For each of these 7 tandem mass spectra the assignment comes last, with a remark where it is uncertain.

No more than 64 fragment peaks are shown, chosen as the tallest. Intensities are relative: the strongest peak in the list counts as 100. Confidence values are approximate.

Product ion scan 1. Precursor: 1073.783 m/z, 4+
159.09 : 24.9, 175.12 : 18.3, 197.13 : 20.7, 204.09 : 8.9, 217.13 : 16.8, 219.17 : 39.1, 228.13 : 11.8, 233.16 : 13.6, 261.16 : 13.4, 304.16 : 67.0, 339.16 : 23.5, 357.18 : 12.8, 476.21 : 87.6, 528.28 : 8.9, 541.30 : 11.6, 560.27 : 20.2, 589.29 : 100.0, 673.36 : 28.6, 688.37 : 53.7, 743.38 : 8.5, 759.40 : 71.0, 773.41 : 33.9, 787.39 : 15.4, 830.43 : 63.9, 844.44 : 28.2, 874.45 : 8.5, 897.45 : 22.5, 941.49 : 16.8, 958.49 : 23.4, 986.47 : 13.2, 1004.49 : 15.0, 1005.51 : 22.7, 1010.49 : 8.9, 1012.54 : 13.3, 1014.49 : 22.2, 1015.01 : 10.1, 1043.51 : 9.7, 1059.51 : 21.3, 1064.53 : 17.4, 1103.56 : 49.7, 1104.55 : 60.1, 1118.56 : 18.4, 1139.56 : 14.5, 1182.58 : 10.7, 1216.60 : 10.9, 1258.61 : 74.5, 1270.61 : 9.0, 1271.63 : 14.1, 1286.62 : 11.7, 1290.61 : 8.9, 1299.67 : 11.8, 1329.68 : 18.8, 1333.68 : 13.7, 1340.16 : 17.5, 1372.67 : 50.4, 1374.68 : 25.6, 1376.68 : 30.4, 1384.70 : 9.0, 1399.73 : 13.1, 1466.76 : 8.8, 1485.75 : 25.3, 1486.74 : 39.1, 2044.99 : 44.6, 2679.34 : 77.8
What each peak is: 589.29 = y5; 476.21 = y4; 1258.61 = y11; 759.40 = y7; 304.16 = y2; 830.43 = y8; 688.37 = y6; 1372.67 = y12; 1103.56 = b10; 2044.99 = y18; 773.41 = b7; 673.36 = internal PFSEVI; 844.44 = b8; 1485.75 = y13; 159.09 = imm W; 958.49 = y9; 1014.49 = y18-NH3^2+; 197.13 = internal VP; 560.27 = internal PFSEV; 175.12 = y1; 941.49 = y9-NH3; 1004.49 = b9; 233.16 = a2; 261.16 = b2; 986.47 = b9-H2O; 1299.67 = b12; 228.13 = internal IN; 1182.58 = b11-H2O; 743.38 = y13^2+
Proposed sequence: FLEALQAAC(cam)VPVM(ox)LSNGWELPFSEVINWNQAAVIGDER via the M+2 peak
Assignment confidence: 0.60
Competing matches: FLEALQAAC(cam)VP(ox)VMLSNGWELPFSEVINWNQAAVIGDER via the M+2 peak, probability 0.10; FLEALQAAC(cam)VPVMLSNGWELP(ox)FSEVINWNQAAVIGDER via the M+2 peak, probability 0.05; other, probability 0.25
The site of the modification is ambiguous.
Source protein: Exostosin-1 (EXT1, Q16394)
Position in protein: 347-384
Neutral mass: 4291.103 Da (M+2 peak)

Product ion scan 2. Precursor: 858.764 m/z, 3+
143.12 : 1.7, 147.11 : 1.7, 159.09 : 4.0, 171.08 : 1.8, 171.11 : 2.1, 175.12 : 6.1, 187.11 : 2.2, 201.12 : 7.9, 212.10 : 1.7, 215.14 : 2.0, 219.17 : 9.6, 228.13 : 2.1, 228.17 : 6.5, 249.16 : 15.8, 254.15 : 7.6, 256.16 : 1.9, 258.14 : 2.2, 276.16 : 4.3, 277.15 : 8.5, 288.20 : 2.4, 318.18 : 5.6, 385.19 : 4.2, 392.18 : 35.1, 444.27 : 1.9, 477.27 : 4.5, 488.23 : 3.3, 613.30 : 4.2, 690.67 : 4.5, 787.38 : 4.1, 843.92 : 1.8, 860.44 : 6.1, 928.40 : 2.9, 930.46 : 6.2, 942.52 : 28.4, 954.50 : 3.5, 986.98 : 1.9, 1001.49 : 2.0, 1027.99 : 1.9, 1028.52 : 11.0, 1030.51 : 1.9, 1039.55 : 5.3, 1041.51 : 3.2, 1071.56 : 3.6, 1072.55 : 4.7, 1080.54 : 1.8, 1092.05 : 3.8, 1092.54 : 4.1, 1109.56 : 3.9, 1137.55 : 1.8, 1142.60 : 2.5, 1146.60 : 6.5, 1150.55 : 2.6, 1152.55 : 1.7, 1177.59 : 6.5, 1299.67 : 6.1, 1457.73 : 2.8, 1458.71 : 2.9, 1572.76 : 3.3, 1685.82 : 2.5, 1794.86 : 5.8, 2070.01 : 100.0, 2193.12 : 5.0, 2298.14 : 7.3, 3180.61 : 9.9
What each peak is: 2070.01 = y18; 392.18 = b3; 249.16 = a2; 277.15 = b2; 254.15 = internal PK(fo); 2298.14 = y20; 930.46 = y8; 276.16 = y2; 385.19 = internal PK(fo)M; 613.30 = internal PK(fo)MLD; 1092.54 = b19^2+; 1092.05 = y19^2+; 488.23 = y4; 1572.76 = y14; 1457.73 = y13; 1685.82 = y15; 1142.60 = y10; 258.14 = y2-H2O; 986.98 = y17^2+; 147.11 = y1
Proposed sequence: YLDIPK(fo)MLDAEDIVNTARPDEK
Assignment confidence: 0.90
Source protein: Alpha-actinin-4 (ACTN4, O43707)
Position in protein: 234-255
Neutral mass: 2573.270 Da
Order not fixed by the main ion series: Y1-L2, K6-M7, A10-D12, I13-V14, N15-R18

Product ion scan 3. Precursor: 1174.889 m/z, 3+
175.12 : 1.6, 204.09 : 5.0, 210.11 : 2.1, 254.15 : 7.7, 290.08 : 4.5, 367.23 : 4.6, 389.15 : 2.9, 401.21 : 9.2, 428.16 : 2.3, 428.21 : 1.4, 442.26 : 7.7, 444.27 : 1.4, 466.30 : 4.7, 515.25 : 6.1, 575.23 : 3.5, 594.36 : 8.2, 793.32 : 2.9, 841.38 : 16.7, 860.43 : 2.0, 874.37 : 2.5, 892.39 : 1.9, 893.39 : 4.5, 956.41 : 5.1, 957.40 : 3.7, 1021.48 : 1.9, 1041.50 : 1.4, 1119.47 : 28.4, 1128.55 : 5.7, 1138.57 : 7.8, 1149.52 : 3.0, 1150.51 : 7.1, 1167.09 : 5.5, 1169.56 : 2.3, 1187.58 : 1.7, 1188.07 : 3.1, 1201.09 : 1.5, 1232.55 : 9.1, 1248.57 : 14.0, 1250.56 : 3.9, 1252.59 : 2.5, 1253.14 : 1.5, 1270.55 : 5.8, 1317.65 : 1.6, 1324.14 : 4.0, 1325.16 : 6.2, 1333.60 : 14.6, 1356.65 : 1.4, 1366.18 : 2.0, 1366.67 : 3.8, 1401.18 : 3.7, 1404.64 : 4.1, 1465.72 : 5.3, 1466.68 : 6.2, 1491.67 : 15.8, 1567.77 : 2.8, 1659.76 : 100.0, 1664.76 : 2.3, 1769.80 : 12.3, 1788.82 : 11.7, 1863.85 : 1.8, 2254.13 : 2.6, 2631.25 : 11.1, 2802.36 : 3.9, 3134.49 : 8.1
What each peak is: 1659.76 = y14; 1119.47 = y8; 841.38 = y6; 1491.67 = y12; 1333.60 = y10; 1769.80 = y15-H2O; 2631.25 = y23; 401.21 = y3; 1232.55 = y9; 594.36 = internal PVGLVQ; 3134.49 = y28; 254.15 = internal PVG; 1466.68 = b13; 515.25 = y4; 1270.55 = b11; 1465.72 = y26^2+; 956.41 = y7; 466.30 = internal PVGLV; 367.23 = internal PVGL; 290.08 = b2; 1404.64 = y11; 1401.18 = y25^2+; 575.23 = b5-H2O; 793.32 = b7; 389.15 = b3; 1567.77 = y28^2+; 874.37 = b8-H2O; 428.16 = b4-H2O; 892.39 = b8; 1863.85 = b17; 175.12 = y1; 1356.65 = y24-H2O^2+; 428.21 = internal EAVQ
Proposed sequence: EC(cam)VGFEAVQEVPVGLVQPASATLYDYYNPER with a sodium ion in place of a proton (+21.982 Da) (unlocalised)
Assignment confidence: 0.90
Neutral mass: 3521.645 Da

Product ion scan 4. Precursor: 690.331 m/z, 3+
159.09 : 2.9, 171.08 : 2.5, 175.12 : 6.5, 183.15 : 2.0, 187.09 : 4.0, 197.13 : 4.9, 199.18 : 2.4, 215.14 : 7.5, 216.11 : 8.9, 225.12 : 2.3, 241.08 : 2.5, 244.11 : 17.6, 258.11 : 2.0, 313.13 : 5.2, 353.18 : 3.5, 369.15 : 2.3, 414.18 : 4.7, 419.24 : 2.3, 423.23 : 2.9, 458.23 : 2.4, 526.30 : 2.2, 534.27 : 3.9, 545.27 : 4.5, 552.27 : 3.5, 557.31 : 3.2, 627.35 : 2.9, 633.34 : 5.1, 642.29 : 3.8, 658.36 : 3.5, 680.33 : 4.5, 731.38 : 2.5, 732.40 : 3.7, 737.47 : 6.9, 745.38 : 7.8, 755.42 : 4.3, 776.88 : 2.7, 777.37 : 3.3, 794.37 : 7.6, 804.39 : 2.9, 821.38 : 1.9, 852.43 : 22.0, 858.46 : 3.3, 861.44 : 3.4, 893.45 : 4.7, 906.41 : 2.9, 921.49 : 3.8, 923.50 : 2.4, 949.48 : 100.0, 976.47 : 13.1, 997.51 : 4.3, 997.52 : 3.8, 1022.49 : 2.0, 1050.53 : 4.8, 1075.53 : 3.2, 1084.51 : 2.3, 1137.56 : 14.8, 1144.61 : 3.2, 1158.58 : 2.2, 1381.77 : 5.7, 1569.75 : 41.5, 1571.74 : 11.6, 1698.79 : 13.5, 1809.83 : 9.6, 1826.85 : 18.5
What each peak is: 1569.75 = y13; 1826.85 = y15; 1698.79 = y14; 1809.83 = y15-NH3; 794.37 = y6; 215.14 = a2; 175.12 = y1; 893.45 = y7; 680.33 = y5; 534.27 = y4-H2O; 353.18 = b3-H2O; 552.27 = y4; 423.23 = y3; 776.88 = y13-NH3^2+; 225.12 = b2-H2O; 1022.49 = y8
Proposed sequence: EIQEPLESVEVNQETFR plus a sodium ion in place of a proton (+21.982 Da), site not determined
Assignment confidence: 0.90
Source protein: Nestin (NES, P48681)
Position in protein: 866-882
Neutral mass: 2067.971 Da

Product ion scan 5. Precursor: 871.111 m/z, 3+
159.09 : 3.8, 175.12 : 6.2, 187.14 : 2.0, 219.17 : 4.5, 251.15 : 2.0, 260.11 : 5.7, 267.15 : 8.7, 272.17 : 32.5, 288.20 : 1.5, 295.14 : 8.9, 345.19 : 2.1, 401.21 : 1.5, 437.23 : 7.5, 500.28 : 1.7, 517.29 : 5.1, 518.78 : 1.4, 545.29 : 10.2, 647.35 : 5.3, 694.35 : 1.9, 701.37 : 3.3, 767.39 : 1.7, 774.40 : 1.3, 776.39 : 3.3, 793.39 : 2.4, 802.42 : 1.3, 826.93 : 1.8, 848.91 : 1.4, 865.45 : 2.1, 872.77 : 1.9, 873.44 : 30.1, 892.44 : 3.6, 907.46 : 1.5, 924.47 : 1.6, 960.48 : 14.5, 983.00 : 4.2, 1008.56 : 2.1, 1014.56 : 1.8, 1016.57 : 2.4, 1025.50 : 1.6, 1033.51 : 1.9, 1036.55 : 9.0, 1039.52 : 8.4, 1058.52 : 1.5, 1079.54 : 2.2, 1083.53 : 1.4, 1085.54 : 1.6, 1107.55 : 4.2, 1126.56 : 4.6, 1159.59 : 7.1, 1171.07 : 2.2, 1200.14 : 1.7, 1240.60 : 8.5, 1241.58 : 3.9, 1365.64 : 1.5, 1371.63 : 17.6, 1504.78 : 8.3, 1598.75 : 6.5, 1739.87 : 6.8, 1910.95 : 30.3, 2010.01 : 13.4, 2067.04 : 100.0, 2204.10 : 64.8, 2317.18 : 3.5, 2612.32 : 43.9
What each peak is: no ion series assigned
Proposed sequence: no reliable match
Neutral mass: 2610.311 Da

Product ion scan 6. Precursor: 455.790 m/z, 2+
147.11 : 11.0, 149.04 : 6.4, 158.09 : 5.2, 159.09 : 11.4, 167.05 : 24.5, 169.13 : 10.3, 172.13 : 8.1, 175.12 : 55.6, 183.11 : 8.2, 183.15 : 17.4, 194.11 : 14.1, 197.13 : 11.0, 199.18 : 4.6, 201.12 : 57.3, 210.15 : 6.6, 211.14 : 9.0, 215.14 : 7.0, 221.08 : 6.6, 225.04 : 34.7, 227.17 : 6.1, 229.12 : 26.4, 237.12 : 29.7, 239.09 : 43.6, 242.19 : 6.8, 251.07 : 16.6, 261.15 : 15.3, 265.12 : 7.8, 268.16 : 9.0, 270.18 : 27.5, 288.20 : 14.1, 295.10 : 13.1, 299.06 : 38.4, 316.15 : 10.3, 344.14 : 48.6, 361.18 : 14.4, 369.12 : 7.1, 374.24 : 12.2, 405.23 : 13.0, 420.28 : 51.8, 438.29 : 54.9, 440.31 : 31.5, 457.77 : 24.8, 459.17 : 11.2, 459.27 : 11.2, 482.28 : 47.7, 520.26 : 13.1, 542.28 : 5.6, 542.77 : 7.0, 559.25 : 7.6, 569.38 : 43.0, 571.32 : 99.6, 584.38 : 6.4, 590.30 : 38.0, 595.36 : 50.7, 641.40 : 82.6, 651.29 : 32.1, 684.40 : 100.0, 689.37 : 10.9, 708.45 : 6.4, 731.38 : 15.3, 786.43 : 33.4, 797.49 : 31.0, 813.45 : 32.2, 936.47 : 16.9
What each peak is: 641.40 = y6; 797.49 = y7; 270.18 = b2; 261.15 = y2; 374.24 = y3; 147.11 = y1; 242.19 = a2; 584.38 = y5
Proposed sequence: LK(fo)GPLLNK
Assignment confidence: 0.40
Competing matches: other, probability 0.60
Neutral mass: 909.565 Da

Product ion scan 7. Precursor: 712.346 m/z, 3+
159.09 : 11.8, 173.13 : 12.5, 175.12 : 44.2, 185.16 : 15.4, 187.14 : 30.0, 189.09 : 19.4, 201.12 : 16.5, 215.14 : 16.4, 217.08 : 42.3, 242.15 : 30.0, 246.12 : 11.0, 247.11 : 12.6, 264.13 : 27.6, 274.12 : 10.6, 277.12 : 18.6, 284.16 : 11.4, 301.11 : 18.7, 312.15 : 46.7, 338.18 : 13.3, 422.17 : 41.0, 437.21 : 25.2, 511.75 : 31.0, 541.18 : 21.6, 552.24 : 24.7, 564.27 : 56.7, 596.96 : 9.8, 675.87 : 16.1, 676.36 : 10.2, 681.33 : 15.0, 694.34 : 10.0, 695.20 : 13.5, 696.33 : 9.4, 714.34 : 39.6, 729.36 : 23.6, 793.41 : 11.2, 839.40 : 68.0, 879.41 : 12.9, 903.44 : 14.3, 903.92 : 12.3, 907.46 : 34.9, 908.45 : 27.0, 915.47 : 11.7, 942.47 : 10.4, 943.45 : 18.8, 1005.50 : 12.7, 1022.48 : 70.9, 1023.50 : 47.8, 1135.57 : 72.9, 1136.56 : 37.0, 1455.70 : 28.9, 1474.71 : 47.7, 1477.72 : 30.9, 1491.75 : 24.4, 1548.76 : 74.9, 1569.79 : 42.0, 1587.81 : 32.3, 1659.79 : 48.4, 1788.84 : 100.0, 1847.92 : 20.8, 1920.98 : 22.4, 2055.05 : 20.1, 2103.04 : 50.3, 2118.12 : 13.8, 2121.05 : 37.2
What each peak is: 1788.84 = y15-NH3; 1548.76 = y13; 1135.57 = y9; 1022.48 = y8; 839.40 = y14^2+; 1659.79 = y14-H2O; 312.15 = b3-H2O; 175.12 = y1; 217.08 = b2; 907.46 = y7; 511.75 = y8^2+; 1477.72 = y12; 242.15 = internal LQ; 187.14 = internal TL-CO; 1455.70 = b13; 437.21 = y3; 552.24 = y4; 189.09 = a2; 301.11 = internal AND; 215.14 = internal TL; 903.44 = y15^2+; 793.41 = y6
Proposed sequence: DTLQEANDILN(deam)NLKDFDR
Assignment confidence: 0.55
Competing matches: DTLQEANDILNN(deam)LKDFDR, probability 0.45
The site of the modification is ambiguous.
Source protein: Laminin subunit gamma-1 (LAMC1, P11047)
Position in protein: 1358-1375
Neutral mass: 2134.016 Da

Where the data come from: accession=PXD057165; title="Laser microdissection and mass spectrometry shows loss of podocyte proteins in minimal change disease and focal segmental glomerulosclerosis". The sample was taken from Homo sapiens. The digest was prepared with trypsin. The instrument was Q Exactive.